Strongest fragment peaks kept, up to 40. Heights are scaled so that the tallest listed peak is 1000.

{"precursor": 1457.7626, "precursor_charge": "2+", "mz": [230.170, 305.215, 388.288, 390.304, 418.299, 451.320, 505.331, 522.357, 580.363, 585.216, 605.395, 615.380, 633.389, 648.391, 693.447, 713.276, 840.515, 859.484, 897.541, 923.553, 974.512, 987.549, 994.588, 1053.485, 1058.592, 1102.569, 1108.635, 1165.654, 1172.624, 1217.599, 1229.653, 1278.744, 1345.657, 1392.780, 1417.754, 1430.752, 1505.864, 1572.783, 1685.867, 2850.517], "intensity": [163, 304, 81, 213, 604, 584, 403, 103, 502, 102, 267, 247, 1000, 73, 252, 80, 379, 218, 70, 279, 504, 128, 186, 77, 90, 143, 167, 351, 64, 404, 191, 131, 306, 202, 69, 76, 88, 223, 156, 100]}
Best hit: [+304.2071]-LSQPEDQDQINIGNAM[+15.9949]FIEK[+304.2071]
Probability: 99%
Close rivals: -
Monoisotopic mass: 2913.5039 Da
Precursor neutral mass: 2913.511 Da
Peak labels: 451.320 -> y1 | 580.363 -> y2 | 693.447 -> y3 | 840.515 -> y4 | 987.549 -> y5 | 1058.592 -> y6 | 1172.624 -> y7 | 1229.653 -> y8 | 418.299 -> b1 | 505.331 -> b2 | 633.389 -> b3 | 859.484 -> b5 | 974.512 -> b6 | 1102.569 -> b7 | 1217.599 -> b8 | 1345.657 -> b9 | 1572.783 -> b11 | 1685.867 -> b12 | 923.553 -> y5-64 | 994.588 -> y6-64 | 1108.635 -> y7-64 | 1165.654 -> y8-64 | 1278.744 -> y9-64 | 1392.780 -> y10-64 | 1505.864 -> y11-64 | 615.380 -> b3-18 | 390.304 -> a1 | 605.395 -> a3 | 585.216 -> int PEDQD | 713.276 -> int PEDQDQ | 305.215 -> cleaved tag

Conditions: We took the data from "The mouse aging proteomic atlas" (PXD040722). Sampled organism(s): Mus musculus. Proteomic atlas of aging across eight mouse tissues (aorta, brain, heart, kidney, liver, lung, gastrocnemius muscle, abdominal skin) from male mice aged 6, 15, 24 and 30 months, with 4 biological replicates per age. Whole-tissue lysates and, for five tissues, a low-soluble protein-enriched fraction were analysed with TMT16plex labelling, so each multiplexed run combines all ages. Sample details: strain: C57BL/6J; genotype: wild type; mixed in run: ages 6, 15, 24 and 30 months. Digestion was done with trypsin. The mass spectrometer was Orbitrap Fusion Lumos.